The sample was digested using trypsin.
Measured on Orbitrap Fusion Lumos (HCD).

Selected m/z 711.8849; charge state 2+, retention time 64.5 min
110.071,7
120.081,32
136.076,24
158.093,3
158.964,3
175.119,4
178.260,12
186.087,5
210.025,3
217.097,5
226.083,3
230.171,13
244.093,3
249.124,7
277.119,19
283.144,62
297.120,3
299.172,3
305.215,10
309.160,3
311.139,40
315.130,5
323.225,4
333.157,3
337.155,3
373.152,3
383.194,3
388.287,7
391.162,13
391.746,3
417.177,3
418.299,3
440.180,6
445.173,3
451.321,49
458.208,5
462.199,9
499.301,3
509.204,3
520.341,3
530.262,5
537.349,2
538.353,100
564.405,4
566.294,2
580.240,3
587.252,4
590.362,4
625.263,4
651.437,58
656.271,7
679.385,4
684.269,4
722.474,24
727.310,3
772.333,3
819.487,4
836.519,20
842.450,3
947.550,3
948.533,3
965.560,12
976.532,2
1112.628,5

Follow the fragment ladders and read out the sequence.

From precursor m/z 711.8849 and charge 2+, the neutral mass comes to 1421.755 Da.

The y ions, taken from the C-terminus, build up from water plus a proton (19.018):
y1 451.321: +432.303 = K(+304.21)
y2 538.353: +87.032 = S
y3 651.437: +113.084 = L/I
y4 722.474: +71.037 = A
y5 836.519: +114.045 = N
y6 965.560: +129.041 = E
y7 1112.628: +147.068 = F
How far from the last y ion to MH+? 310.13 = possibly F + Y (order not shown)

Start at 1.007 (a proton) and follow the b series from the N-terminus:
b2 311.139: +310.132 = possibly F + Y (order not shown)
b3 458.208: +147.069 = F
b4 587.252: +129.044 = E
b6 772.333: +185.081 = possibly A + N, or G + Q (order not shown)
Remaining mass between the last b ion and MH+ - H2O: 632.42 = a stretch of undetermined residues

Combined: [310.132 Da]FENALSK[TMTpro]. These steps give only the mass of each gap. Any L could be I.

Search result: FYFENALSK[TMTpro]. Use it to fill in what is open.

FY weighs 310.132, for the gap of 310.132.
Its calculated mass is 1421.752 Da, and the precursor gives 1421.755.

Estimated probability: 99%
Annotated peaks:
ion	m/z
F immonium	120.081
Y immonium	136.076
int. NA-CO	158.093
int. NA	186.087
int. EN-H2O	226.083
int. EN	244.093
int. FE-CO	249.124
int. FE	277.119
a2	283.144
int. ENA-H2O	297.120
int. NAL	299.172
cleaved tag	305.215
b2	311.139
int. ENA	315.130
int. FEN-H2O	373.152
int. FEN	391.162
int. YFE	440.180
y1	451.321
b3	458.208
int. FENA	462.199
y2-H2O	520.341
y2	538.353
b4	587.252
y3	651.437
b5-NH3	684.269
y4	722.474
b6	772.333
y5-NH3	819.487
y5	836.519
y6-H2O	947.550
y6-NH3	948.533
y6	965.560
y7	1112.628